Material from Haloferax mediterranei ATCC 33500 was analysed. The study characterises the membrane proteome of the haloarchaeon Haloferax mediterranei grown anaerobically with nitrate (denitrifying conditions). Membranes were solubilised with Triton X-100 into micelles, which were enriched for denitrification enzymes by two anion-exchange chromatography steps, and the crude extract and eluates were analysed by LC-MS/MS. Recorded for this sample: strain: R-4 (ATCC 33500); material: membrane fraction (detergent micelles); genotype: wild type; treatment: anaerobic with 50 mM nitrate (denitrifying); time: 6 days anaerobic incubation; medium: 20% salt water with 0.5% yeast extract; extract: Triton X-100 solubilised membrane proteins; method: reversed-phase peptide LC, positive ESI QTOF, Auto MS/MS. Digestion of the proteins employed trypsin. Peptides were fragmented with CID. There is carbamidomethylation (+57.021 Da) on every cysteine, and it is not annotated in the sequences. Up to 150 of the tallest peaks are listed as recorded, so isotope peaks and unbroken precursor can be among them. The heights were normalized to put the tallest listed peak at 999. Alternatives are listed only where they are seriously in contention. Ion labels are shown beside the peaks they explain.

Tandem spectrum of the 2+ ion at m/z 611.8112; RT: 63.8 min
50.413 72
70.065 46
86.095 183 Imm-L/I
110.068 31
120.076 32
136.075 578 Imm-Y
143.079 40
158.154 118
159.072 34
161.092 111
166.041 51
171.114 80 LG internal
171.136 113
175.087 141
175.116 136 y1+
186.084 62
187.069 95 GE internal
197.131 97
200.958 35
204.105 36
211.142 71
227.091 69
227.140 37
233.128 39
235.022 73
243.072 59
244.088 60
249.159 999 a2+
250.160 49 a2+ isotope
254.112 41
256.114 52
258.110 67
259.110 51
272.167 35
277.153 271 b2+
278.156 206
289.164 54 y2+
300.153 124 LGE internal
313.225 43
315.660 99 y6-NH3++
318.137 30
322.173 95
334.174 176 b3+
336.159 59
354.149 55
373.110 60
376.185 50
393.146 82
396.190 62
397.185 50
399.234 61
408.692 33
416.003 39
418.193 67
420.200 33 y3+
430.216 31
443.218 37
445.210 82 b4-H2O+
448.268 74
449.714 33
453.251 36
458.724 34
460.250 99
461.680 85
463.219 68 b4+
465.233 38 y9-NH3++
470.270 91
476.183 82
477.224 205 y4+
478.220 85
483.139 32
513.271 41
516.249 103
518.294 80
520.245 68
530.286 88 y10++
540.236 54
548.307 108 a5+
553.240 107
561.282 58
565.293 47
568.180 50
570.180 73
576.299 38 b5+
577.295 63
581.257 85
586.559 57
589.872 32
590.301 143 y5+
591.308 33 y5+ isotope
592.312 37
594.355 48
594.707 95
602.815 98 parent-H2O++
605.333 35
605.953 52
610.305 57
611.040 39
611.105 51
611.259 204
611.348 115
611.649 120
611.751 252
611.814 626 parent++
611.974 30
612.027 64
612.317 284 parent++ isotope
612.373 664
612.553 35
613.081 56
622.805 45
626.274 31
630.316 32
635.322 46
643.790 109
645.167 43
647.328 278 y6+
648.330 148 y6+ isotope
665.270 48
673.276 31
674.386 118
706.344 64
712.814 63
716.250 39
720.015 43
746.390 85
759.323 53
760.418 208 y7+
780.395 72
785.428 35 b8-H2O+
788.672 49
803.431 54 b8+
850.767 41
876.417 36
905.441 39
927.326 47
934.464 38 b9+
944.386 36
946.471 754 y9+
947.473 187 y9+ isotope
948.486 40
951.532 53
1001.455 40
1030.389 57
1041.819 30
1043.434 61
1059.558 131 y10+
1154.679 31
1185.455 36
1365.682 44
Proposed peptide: YLGELGIGMNR - highly likely
Modified residues: none | Error: -8.0 ppm | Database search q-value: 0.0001 | Protein: Aminopeptidase (pepB, I3R178) | Residues: 276-286 | Observed mass: 1221.608 Da | Stretches of unproven order: none